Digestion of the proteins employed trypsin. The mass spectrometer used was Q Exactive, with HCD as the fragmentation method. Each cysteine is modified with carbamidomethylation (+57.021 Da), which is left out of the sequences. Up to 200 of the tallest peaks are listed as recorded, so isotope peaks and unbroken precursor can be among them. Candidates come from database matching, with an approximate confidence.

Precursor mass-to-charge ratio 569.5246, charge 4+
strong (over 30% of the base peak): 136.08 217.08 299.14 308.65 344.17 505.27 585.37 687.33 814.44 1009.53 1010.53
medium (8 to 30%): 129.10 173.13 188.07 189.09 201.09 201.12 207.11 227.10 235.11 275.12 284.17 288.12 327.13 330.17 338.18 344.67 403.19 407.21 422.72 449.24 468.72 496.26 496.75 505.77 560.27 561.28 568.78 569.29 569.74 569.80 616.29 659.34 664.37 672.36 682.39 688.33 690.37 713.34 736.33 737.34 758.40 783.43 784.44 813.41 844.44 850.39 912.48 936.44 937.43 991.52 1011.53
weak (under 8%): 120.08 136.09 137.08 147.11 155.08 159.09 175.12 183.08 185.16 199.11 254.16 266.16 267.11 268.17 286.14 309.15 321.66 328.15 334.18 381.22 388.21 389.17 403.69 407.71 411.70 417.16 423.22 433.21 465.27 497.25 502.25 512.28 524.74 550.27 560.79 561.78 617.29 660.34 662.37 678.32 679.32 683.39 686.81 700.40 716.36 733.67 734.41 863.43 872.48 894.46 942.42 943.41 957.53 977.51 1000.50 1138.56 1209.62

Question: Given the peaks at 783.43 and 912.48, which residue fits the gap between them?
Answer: The spacing comes out at 129.05. That corresponds to glutamate (E), residue mass 129.04.

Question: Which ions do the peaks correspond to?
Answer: 136.08 imm. Y, 687.33 b7, 1009.53 y9, 505.27 y9(2+), 1010.53 y9 13C, 344.17 b7(2+), 308.65 b6(2+), 217.08 int SE, 616.29 b6, 288.12 int SEA, 505.77 y9(2+) 13C, 688.33 b7 13C, 682.39 y6, 275.12 b2, 783.43 y7, 207.11 int AY-28, 659.34 a7, 129.10 y1-18, 227.10 int EP, 201.09 int EA, 284.17 y2, 235.11 int AY, 344.67 b7(2+) 13C, 850.39 b8, 1011.53 y9 13C2, 189.09 int SE-28, 496.26 y9-18(2+), 713.34 y13(2+), 991.52 y9-18, 912.48 y8, 147.11 y1, 199.11 int EP-28, 512.28 y4, 683.39 y6 13C, 502.25 b5, 417.16 int SEAE, 560.79 y10-18(2+), 617.29 b6 13C, 894.46 y8-18, 660.34 a7 13C, 266.16 y2-18, 388.21 b3, 328.15 int PET, 309.15 b6(2+) 13C, 183.08 int EA-18, 524.74 b10-18(2+), 137.08 imm. Y 13C

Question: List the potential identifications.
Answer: HHLGGNAYSEAEPETGIEVHK [99%]